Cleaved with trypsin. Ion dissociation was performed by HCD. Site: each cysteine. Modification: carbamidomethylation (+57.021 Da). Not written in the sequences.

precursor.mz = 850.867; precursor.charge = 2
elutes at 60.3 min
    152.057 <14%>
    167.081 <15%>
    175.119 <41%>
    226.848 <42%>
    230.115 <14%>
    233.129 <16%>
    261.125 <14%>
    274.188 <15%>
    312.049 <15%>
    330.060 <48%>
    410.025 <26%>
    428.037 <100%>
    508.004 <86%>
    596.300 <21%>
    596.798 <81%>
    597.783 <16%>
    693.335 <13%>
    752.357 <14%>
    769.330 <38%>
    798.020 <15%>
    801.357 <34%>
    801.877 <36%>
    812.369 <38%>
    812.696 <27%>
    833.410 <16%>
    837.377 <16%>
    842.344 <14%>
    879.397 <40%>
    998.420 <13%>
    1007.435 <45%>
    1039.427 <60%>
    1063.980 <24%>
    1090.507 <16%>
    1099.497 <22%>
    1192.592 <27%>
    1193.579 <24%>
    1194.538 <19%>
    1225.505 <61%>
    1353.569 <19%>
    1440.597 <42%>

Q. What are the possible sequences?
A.
#1 YPSQWCGEQQFDR, 90%

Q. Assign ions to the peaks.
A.
  175.119 y1
  233.129 a2
  261.125 b2
  693.335 y5
  769.330 y12++
  842.344 parent-NH3++
  879.397 y7
  1039.427 y8
  1225.505 y9
  1353.569 y10
  1440.597 y11

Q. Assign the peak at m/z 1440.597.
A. Identity of m/z 1440.597: y11 - the last 11 residues (SQWCGEQQFDR), charge 1+.

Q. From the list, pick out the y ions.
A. y1, y5, y7, y8, y9, y10, y11 and y12.

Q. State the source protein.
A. Ribosomal RNA small subunit methyltransferase B (rsmB, Q8XEE5), residues 306 to 318.